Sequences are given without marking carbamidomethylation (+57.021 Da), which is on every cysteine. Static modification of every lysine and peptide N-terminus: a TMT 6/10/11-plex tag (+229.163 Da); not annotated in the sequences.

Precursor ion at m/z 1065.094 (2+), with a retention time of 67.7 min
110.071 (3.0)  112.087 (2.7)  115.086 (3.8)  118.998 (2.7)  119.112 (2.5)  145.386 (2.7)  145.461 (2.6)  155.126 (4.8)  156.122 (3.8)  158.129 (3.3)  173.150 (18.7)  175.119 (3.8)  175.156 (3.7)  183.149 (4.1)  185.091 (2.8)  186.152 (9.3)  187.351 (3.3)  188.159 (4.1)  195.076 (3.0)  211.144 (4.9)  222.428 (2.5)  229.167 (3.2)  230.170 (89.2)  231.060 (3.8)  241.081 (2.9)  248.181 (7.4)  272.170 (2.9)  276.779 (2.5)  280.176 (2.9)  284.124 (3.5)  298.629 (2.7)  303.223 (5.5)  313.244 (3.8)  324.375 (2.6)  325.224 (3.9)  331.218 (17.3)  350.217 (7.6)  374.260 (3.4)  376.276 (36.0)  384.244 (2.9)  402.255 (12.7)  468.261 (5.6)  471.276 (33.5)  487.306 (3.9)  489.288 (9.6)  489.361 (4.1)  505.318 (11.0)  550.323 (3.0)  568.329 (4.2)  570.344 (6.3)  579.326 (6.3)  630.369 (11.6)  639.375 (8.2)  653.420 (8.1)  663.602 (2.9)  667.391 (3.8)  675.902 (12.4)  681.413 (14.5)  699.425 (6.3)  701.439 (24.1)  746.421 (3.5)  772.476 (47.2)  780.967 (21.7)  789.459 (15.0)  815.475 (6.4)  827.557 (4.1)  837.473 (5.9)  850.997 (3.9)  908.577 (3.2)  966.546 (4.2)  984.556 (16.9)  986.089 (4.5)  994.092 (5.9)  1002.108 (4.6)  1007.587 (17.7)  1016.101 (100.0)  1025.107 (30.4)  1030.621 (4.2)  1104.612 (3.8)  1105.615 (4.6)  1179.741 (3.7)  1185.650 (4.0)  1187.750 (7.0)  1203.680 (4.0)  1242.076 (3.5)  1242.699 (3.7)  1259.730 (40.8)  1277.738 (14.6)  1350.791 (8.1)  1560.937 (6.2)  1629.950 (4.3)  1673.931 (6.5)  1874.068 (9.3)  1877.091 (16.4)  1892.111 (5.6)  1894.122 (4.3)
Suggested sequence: TAS[+79.9663]PLPLRPDAPVEK, confident, 99%
PTMs: phosphorylation on S3
Chemical formula: C87[13C]8H160N21[15N]2O29P
Matched intensity: 60%
Source protein: Chromodomain-helicase-DNA-binding protein 8 (CHD8, Q9HCK8)
Assigned peaks:
376.276,y_1+
505.318,y_2+
701.439,y_4+
772.476,y_5+
984.556,y_7+
1350.791,y_10+
675.902,y_10++
1560.937,y_12+
780.967,y_12++
331.218,b_1+
402.255,b_2+
487.306,y_2-H2O+
966.546,y_7-H2O+
667.391,y_10-NH3++
1629.950,y_13-H3PO4+
815.475,y_13-H3PO4++
850.997,y_14-H3PO4++
384.244,b_2-H2O+
471.276,b_3-H3PO4+
568.329,b_4-H3PO4+
681.413,b_5-H3PO4+
1259.730,b_10-H3PO4+
630.369,b_10-H3PO4++
303.223,a_1+
374.260,a_2+
1016.101,parent-H3PO4++
183.149,int(PL-CO)
211.144,int(PL)
284.124,int(PDA)
579.326,int(PLRPD)
112.087,Imm-R-NH3
230.170,intact tag

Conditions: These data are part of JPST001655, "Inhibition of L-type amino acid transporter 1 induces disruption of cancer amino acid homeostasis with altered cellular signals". The sample was prepared from Homo sapiens. Sample conditions: material: biliary tract cancer cells; strain: KKU-100; time: 15 min; extract: Fe(III)-IMAC phosphopeptide enrichment. Proteins were digested with trypsin. Measurements were performed with Q Exactive as the instrument.